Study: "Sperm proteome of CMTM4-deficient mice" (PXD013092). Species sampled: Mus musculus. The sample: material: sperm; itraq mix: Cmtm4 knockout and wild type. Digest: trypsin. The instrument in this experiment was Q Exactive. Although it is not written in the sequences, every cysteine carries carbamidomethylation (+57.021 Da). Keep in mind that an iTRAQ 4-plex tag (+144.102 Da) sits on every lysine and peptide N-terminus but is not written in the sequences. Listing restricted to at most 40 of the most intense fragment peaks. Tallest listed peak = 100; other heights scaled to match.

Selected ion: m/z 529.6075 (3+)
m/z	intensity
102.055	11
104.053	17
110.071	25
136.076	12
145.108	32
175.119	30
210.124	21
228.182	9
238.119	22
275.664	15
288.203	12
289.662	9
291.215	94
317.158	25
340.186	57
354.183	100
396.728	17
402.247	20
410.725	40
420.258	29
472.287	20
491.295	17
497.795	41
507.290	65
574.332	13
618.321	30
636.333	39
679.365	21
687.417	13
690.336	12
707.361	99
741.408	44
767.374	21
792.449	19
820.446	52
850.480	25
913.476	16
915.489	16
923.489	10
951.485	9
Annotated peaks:
ion	m/z
y(1) +K	291.215
y(2) +E	420.258
y(3) +S	507.290
y(4) +E	636.333
y(5) +M	767.374
b(3) 2+ +RNY	289.662
b(4) +E	707.361
b(4) 2+	354.183
b(5) +L	820.446
b(5) 2+	410.725
b(6) +M	951.485
y(2)-H2O	402.247
y(4)-H2O	618.321
b(4)-NH3	690.336
a(4)	679.365
a(5)	792.449
a(6)	923.489
immonium E	102.055
immonium M	104.053
immonium Y	136.076
whole tag	145.108
Suggested sequence: RNYELMESEK (confidence 0.99)
Modified residues: only the fixed ones
Chemical formula: C62[13C]6H111N17[15N]2O22S
Precursor mass error: -0.4 ppm
Share of listed intensity explained: 63%
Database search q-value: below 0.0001
Source protein: Erlin-2 (Erlin2, Q8BFZ9)
Position in protein: 181-190
Measured neutral mass: 1585.801 Da